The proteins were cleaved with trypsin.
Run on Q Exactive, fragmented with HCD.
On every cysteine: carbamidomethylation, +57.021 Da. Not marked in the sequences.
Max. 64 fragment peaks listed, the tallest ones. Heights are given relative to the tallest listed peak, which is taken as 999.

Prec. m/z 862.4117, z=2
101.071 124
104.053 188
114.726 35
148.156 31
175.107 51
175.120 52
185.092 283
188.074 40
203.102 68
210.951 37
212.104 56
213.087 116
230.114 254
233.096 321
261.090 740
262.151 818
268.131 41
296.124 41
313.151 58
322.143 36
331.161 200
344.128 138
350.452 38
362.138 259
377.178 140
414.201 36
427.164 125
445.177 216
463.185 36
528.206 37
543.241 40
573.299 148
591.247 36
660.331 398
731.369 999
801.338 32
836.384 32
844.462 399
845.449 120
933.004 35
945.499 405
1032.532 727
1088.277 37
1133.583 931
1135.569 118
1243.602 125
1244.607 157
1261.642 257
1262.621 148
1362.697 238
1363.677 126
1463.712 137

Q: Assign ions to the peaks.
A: 175.120 = y1, 262.151 = y2, 377.178 = y3, 573.299 = y4, 660.331 = y5, 731.369 = y6, 844.462 = y7, 945.499 = y8, 1032.532 = y9, 1133.583 = y10, 1261.642 = y11, 1362.697 = y12, 261.090 = b2, 362.138 = b3, 463.185 = b4, 591.247 = b5, 1244.607 = y11-NH3, 344.128 = b3-H2O, 445.177 = b4-H2O, 233.096 = a2, 175.107 = int(TT-CO), 185.092 = int(TT-H2O), 203.102 = int(TT), 212.104 = int(TQ-H2O), 230.114 = int(TQ), 313.151 = int(TTQ-H2O), 331.161 = int(TTQ), 101.071 = Q immonium, 104.053 = M immonium

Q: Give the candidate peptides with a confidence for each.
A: METTQTSTIASK[+68.0262]DSR
Confidence: 99%

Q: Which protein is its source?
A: Serine transporter SdaC (sdaC, P0AAD7), residues 1 to 15.

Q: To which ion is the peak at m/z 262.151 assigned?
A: The ion at m/z 262.151 is y2, corresponding to the last 2 residues (SR), charge 1+.